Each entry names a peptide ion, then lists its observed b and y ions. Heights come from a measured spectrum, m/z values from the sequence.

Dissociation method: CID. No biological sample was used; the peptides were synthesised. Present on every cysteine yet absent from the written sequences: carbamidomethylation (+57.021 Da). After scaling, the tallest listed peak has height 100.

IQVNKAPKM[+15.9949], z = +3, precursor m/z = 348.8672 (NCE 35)
166.05 5 y(1)
196.10 3 y(3)^2+
231.62 14 y(4)^2+
242.15 22 b(2)
292.18 3 b(5)^2+
294.15 2 y(2)
295.67 2 y(5)^2+
327.70 42 b(6)^2+
391.20 38 y(3)
402.23 100 y(7)^2+
440.27 6 b(8)^2+
455.26 2 b(4)
462.24 7 y(4)
466.26 40 y(8)^2+
583.36 5 b(5)

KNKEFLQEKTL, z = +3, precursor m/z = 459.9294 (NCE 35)
186.12 4 b(3)^2+
233.15 17 y(2)
243.15 4 b(2)
250.65 6 b(4)^2+
309.68 4 y(5)^2+
324.18 4 b(5)^2+
361.24 8 y(3)
371.24 10 b(3)
380.72 19 b(6)^2+
439.75 42 y(7)^2+
444.75 52 b(7)^2+
490.29 15 y(4)
500.28 12 b(4)
504.27 8 y(8)^2+
509.27 12 b(8)^2+
568.32 15 y(9)^2+
573.32 100 b(9)^2+
618.35 31 y(5)
623.84 25 b(10)^2+
625.34 65 y(10)^2+
647.35 8 b(5)
731.43 4 y(6)
760.44 6 b(6)
1017.54 4 b(8)

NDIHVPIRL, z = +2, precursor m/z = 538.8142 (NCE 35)
230.08 6 b(2)
288.20 2 y(2)
343.16 12 b(3)
367.74 30 y(6)^2+
401.29 2 y(3)
424.28 40 y(7)^2+
473.27 26 b(8)^2+
480.22 25 b(4)
481.79 16 y(8)^2+
498.34 100 y(4)
579.29 42 b(5)
597.41 39 y(5)
734.47 41 y(6)
789.43 1 b(7)
847.55 3 y(7)
945.53 3 b(8)

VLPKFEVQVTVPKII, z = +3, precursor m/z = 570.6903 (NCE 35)
213.16 10 b(2)
245.19 2 y(2)
285.20 1 y(5)^2+
310.21 1 b(3)
335.73 3 y(6)^2+
357.71 2 b(6)^2+
373.28 3 y(3)
385.26 5 y(7)^2+
407.25 2 b(7)^2+
438.31 6 b(4)
449.29 8 y(8)^2+
470.33 41 y(4)
471.28 33 b(8)^2+
498.83 8 y(9)^2+
520.81 43 b(9)^2+
620.87 7 b(11)^2+
636.88 1 y(11)^2+
669.40 2 b(12)^2+
670.45 25 y(6)
714.42 3 b(6)
733.44 14 b(13)^2+
749.46 100 y(13)^2+
769.52 12 y(7)
789.98 45 b(14)^2+
806.00 2 y(14)^2+
813.49 4 b(7)
897.58 2 y(8)
941.55 9 b(8)
1040.61 2 b(9)

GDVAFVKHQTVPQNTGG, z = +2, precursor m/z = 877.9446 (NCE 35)
519.75 1 y(10)^2+
573.26 80 y(6)
589.30 3 b(6)
672.33 6 y(7)
704.37 2 b(13)^2+
706.87 5 y(13)^2+
742.39 2 y(14)^2+
761.39 7 b(14)^2+
773.38 4 y(8)
791.92 16 y(15)^2+
811.92 10 b(15)^2+
840.43 5 b(16)^2+
982.51 3 b(9)
1038.50 5 y(10)
1083.56 3 b(10)
1166.59 8 y(11)
1182.63 100 b(11)
1279.68 1 b(12)
1412.73 1 y(13)

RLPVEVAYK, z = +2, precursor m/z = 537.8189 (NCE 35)
270.19 3 b(2)
298.18 2 b(5)^2+
310.18 31 y(2)
347.72 8 b(6)^2+
381.21 18 y(3)
383.23 6 b(7)^2+
403.23 2 y(7)^2+
466.31 6 b(4)
480.28 30 y(4)
595.36 56 b(5)
609.32 3 y(5)
694.42 37 b(6)
765.46 100 b(7)
805.45 9 y(7)
918.53 6 y(8)
928.53 54 b(8)

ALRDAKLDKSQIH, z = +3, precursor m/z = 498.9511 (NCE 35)
156.08 18 y(1)
185.13 2 b(2)
269.16 2 y(2)
306.68 4 y(5)^2+
328.20 3 b(6)^2+
341.23 4 b(3)
364.19 4 y(6)^2+
384.74 8 b(7)^2+
397.22 2 y(3)
420.73 16 y(7)^2+
442.25 22 b(8)^2+
456.26 37 b(4)
484.25 25 y(4)
506.30 3 b(9)^2+
520.30 31 y(9)^2+
527.29 5 b(5)
549.82 2 b(10)^2+
577.81 2 y(10)^2+
612.35 15 y(5)
613.85 11 b(11)^2+
655.39 16 b(6)
670.39 100 b(12)^2+
712.40 1 y(12)^2+
727.37 9 y(6)
768.47 4 b(7)
840.46 5 y(7)
883.50 6 b(8)
1011.59 2 b(9)

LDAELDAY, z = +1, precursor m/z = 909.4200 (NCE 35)
300.16 3 b(3)
429.20 16 b(4)
481.23 5 y(4)
542.28 15 b(5)
610.27 2 y(5)
657.31 28 b(6)
681.31 10 y(6)
728.35 100 b(7)